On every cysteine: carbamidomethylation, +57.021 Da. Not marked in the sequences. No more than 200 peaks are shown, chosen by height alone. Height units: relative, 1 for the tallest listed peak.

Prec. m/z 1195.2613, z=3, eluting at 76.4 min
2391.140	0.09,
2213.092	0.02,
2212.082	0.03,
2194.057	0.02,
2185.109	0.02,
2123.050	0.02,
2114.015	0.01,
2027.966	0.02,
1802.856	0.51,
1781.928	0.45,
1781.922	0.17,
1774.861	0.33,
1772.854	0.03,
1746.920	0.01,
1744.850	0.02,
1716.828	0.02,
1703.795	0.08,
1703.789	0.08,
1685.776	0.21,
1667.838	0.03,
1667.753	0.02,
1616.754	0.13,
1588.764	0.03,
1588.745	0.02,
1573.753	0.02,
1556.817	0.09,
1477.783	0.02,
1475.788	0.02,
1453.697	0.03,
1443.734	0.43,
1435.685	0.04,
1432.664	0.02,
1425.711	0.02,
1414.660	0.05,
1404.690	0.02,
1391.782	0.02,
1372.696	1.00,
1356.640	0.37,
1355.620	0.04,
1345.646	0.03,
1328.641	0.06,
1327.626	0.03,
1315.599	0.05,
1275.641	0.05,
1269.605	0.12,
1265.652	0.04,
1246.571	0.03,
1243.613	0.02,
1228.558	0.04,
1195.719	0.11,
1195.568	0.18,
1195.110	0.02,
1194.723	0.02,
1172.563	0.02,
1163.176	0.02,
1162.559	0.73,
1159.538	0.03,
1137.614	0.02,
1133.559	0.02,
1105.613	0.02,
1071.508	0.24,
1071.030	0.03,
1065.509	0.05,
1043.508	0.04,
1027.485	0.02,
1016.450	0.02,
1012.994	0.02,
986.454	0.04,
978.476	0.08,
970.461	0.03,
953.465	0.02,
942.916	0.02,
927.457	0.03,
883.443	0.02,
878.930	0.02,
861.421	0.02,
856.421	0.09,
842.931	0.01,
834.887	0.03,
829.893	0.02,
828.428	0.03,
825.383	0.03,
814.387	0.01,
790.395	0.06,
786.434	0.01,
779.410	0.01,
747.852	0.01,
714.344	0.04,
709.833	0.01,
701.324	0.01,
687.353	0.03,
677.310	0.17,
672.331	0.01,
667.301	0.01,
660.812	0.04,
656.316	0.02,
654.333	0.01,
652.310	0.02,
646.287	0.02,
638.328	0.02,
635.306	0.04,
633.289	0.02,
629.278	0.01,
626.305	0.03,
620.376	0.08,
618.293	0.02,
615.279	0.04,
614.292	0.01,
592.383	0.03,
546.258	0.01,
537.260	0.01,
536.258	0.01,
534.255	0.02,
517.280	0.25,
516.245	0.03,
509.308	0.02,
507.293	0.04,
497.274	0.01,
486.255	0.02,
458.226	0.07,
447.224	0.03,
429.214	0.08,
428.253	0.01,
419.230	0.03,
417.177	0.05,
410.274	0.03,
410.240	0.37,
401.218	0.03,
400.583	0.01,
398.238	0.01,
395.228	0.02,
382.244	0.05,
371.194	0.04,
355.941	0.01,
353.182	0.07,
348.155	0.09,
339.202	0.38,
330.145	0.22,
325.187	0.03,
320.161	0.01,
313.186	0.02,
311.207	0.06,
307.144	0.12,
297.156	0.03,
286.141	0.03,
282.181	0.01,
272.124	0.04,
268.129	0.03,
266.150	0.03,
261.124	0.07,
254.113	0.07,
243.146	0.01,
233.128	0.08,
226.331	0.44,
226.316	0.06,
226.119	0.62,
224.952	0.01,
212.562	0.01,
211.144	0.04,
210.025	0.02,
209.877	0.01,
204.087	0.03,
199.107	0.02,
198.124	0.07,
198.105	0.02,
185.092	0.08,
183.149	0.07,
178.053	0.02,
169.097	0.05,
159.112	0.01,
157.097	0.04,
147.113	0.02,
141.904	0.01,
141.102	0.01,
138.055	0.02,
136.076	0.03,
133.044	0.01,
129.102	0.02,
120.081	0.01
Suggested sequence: SPSVSPDRGSTPTSPYSVPQIAPLPSSTLCPICK
Confidence: high
Close rivals: none found
Modified residues: only the fixed ones | Elemental formula: C155H251N41O52S2 | Bonds covered: 24 of 33 | Protein: Protein bassoon (Bsn, O88778) | Location: 138-171 | Neutral mass: 3582.762 Da | Order not shown by the fragments: S1-P2, P6-S10, P12-T13, P19-Q20, S27-T28, P31-I32
Assignments: 129.102 is y1-H2O, 133.044 is immonium C(cam), 136.076 is immonium Y, 141.102 is AP-CO internal, 147.113 is y1, 157.097 is a2, 169.097 is AP internal, 183.149 is PL-CO internal, 185.092 is b2, 198.124 is PQ-CO internal, 199.107 is TP internal, 211.144 is PL internal, 226.119 is PQ internal, 233.128 is PY-CO internal, 254.113 is b3-H2O, 261.124 is PY internal, 268.129 is STP-H2O internal, 272.124 is b3, 282.181 is IAP internal, 286.141 is STP internal, 307.144 is y2, 313.186 is QIA internal, 325.187 is VPQ internal, 330.145 is SPY-H2O internal, 339.202 is PQI internal, 348.155 is SPY internal, 353.182 is b4-H2O, 371.194 is b4, 395.228 is PLPS internal, 410.240 is PQIA internal, 447.224 is PYSV internal, 458.226 is b5, 486.255 is PSSTL internal, 507.293 is PQIAP internal, 517.280 is y4, 536.258 is b11²⁺, 546.258 is PTSPY internal, 614.292 is PDRGST internal, 620.376 is PQIAPL internal, 626.305 is b13-H2O²⁺, 633.289 is PTSPYS internal, 635.306 is b13²⁺, 638.328 is y11²⁺, 646.287 is PSSTLC internal, 672.331 is PYSVPQ internal, 677.310 is y5, 790.395 is y6, 970.461 is b10, 978.476 is y8, 1043.508 is a11, 1065.509 is y9, 1071.030 is b21²⁺, 1071.508 is b11, 1162.559 is y10, 1269.605 is b13, 1275.641 is y11, 1328.641 is a14, 1356.640 is b14, 1372.696 is y12, 1425.711 is y13-H2O, 1435.685 is b15-H2O, 1443.734 is y13, 1453.697 is b15, 1556.817 is y14, 1588.764 is a16, 1616.754 is b16, 1667.838 is y15-NH3, 1685.776 is b17-H2O, 1703.789 is b17, 1774.861 is a18, 1781.928 is y16, 1802.856 is b18, 2027.966 is b20, 2123.050 is b21-H2O, 2212.082 is b22, 2213.092 is b22 isotope

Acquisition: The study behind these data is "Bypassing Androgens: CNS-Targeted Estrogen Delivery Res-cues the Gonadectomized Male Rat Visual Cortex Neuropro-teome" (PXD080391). Organism of origin: Rattus norvegicus. Sample conditions: strain: Brown Norway; material: visual cortex. Protease for the digest: trypsin. Instrument: Orbitrap Exploris 480.